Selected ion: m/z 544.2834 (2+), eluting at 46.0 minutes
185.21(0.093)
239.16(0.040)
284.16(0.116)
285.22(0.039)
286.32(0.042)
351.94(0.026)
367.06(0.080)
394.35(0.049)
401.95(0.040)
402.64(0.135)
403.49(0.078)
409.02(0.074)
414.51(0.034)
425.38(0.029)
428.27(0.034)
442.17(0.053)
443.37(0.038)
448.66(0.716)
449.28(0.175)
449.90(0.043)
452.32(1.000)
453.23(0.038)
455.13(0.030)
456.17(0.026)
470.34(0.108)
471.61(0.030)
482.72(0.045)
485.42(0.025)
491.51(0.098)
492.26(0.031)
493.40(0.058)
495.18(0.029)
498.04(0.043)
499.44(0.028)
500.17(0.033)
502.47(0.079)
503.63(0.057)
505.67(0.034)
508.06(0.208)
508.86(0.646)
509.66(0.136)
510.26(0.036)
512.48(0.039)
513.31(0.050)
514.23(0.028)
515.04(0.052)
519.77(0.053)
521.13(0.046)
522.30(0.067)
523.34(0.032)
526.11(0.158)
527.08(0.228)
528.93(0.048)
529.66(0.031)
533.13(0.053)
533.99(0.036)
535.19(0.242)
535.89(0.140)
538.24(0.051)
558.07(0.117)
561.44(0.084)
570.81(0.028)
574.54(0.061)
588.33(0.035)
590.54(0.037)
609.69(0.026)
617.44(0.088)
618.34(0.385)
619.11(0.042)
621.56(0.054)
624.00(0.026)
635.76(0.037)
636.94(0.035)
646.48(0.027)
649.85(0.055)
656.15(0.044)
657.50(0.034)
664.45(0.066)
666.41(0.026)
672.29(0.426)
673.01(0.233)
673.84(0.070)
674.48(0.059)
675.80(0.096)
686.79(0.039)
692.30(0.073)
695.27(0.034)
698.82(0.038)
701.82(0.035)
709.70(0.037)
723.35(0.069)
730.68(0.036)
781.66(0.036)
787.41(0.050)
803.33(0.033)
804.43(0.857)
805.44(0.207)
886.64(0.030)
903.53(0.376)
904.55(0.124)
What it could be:
  AIVWGM(ox)QTR(+10) - confident, 99%
Modifications: oxidation on M6 and a heavy SILAC label on R9 | Matched intensity: 42%
Annotation:
185.21: y1+ or b2+
284.16: b3+
286.32: y2+
452.32: y7++ or b4-H2O+
470.34: b4+
508.86: y8++
535.19: prec-H2O++
561.44: y4+
618.34: y5+
674.48: b6+
787.41: y6-NH3+
804.43: y6+
805.44: y6+ isotope
903.53: y7+
904.55: y7+ isotope

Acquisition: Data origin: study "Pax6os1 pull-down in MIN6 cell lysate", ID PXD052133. Species sampled: Mus musculus. Recorded for this sample: strain: MIN6; material: cell lysate; treatment: RNA pull-down; bait: Pax6os1 (heavy) mixed with Slc16a1 3' UTR control (light). Proteolysis: trypsin. The instrument in this experiment was Orbitrap Fusion; ions were fragmented by CID. Fragment tolerance: 0.5 m/z.